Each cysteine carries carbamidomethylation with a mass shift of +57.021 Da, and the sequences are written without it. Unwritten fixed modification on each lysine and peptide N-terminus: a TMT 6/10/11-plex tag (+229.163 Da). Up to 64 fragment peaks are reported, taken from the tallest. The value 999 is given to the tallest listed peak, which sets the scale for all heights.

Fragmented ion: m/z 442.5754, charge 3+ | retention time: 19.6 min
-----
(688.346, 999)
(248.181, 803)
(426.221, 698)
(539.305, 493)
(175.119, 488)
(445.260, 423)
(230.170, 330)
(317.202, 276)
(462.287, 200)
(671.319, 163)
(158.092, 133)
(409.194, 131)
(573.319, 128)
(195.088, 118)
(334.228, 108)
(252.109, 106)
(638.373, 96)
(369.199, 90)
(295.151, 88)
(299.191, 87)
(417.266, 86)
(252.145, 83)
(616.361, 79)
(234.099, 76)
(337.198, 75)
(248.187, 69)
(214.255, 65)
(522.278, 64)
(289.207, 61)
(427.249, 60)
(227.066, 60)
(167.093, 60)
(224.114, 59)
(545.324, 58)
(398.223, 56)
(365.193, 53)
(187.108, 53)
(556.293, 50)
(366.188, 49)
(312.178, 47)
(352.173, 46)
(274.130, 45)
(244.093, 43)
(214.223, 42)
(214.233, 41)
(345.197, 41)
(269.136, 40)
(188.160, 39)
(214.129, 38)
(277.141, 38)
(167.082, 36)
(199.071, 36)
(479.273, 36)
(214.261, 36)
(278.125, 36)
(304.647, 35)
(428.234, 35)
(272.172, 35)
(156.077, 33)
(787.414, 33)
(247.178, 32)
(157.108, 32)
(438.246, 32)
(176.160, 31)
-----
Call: SQQDVLGGHR, probability 99%
PTMs: only the fixed ones; Chemical formula: C52[13C]4H93N18[15N]O18; Mass error: -0.5 ppm; Bonds covered: 9 of 9; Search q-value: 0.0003; Source protein: Laminin subunit alpha-1 (Lama1, P19137); Observed mass: 1324.704 Da; Residues the ladder does not order: none
Peak identities:
-----
(688.346, 999) = b4
(248.181, 803) = ?
(426.221, 698) = y4
(539.305, 493) = y5
(175.119, 488) = y1
(445.260, 423) = b2
(230.170, 330) = cleaved tag
(317.202, 276) = b1
(462.287, 200) = ?
(671.319, 163) = b4-NH3
(158.092, 133) = y1-NH3
(409.194, 131) = y4-NH3
(573.319, 128) = b3
(195.088, 118) = internal GH
(334.228, 108) = ?
(252.109, 106) = internal GGH
(638.373, 96) = y6
(369.199, 90) = y3
(295.151, 88) = y2-NH3
(299.191, 87) = ?
(417.266, 86) = a2
(252.145, 83) = ?
(616.361, 79) = ?
(234.099, 76) = ?
(337.198, 75) = ?
(248.187, 69) = ?
(214.255, 65) = ?
(522.278, 64) = y5-NH3
(289.207, 61) = a1
(427.249, 60) = b2-H2O
(227.066, 60) = ?
(167.093, 60) = internal GH-CO
(224.114, 59) = ?
(545.324, 58) = a3
(398.223, 56) = ?
(365.193, 53) = internal LGGH
(187.108, 53) = ?
(556.293, 50) = b3-NH3
(366.188, 49) = ?
(312.178, 47) = y2
(352.173, 46) = y3-NH3
(274.130, 45) = ?
(244.093, 43) = internal QD
(214.223, 42) = ?
(214.233, 41) = ?
(345.197, 41) = ?
(269.136, 40) = ?
(188.160, 39) = ?
(214.129, 38) = ?
(277.141, 38) = ?
(167.082, 36) = ?
(199.071, 36) = ?
(479.273, 36) = ?
(214.261, 36) = ?
(278.125, 36) = ?
(304.647, 35) = ?
(428.234, 35) = b2-NH3
(272.172, 35) = ?
(156.077, 33) = ?
(787.414, 33) = b5
(247.178, 32) = ?
(157.108, 32) = y1-H2O
(438.246, 32) = ?
(176.160, 31) = ?
-----

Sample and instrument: Organism: Mus musculus. Conditions of this sample: run type: fraction series; material: hippocampus; time: 12 months of age; extract: RIPA-insoluble fraction (8 M urea, 2% SDS); tmt mix: wild type and N40K transgenic; fraction: 29. Proteins were cut into peptides with trypsin. The fragmentation method was HCD, and the measurements were made on Q Exactive HF.